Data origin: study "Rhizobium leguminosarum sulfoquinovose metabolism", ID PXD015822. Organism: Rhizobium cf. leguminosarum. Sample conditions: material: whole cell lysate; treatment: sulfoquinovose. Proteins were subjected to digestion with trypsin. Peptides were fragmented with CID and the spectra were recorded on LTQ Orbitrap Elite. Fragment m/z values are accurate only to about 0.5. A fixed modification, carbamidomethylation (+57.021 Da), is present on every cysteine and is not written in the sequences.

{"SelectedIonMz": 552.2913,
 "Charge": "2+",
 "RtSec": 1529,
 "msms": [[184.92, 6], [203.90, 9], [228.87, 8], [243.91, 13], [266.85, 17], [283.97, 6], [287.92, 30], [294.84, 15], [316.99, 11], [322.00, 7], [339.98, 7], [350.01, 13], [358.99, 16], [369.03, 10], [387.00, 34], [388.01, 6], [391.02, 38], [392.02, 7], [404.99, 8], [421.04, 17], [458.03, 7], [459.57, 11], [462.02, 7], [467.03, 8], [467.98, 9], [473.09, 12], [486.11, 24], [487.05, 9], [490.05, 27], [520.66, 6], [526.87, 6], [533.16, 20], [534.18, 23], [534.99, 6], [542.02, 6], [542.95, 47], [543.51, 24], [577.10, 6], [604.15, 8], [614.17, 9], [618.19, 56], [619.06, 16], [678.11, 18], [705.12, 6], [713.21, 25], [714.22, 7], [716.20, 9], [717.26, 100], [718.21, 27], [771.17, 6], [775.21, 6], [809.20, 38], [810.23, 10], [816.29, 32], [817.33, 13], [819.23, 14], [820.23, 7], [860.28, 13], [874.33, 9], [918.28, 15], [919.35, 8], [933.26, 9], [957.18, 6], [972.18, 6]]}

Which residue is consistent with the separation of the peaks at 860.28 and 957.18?
For a gap of 96.90, the match is proline (P), with residue mass 97.05.

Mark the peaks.
243.91,y2
391.02,y3
490.05,y4
618.19,y5
717.26,y6
816.29,y7
287.92,b3
387.00,b4
486.11,b5
614.17,b6
713.21,b7
860.28,b8
957.18,b9
369.03,b4-H2O
358.99,a4
458.03,a5
473.09,y4-NH3 or y8²⁺
542.95,parent-H2O²⁺
388.01,b4 isotope
392.02,y3 isotope
487.05,b5 isotope
619.06,y5 isotope
714.22,b7 isotope
718.21,y6 isotope
817.33,y7 isotope

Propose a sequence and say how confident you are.
* TGEVVQVM(+15.99)PK, secure, 99%

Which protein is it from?
Large ribosomal subunit protein uL24 (rplX, B5ZYU6, Rhizobium leguminosarum), residues 21 to 30; the same sequence is also encoded elsewhere (other genes: 1).

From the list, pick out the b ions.
b3, b4, b5, b6, b7, b8 and b9.

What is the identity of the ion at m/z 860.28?
The signal at m/z 860.28 corresponds to b8, namely the first 8 residues (TGEVVQVM), charge 1+.

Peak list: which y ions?
y2, y3, y4, y5, y6 and y7.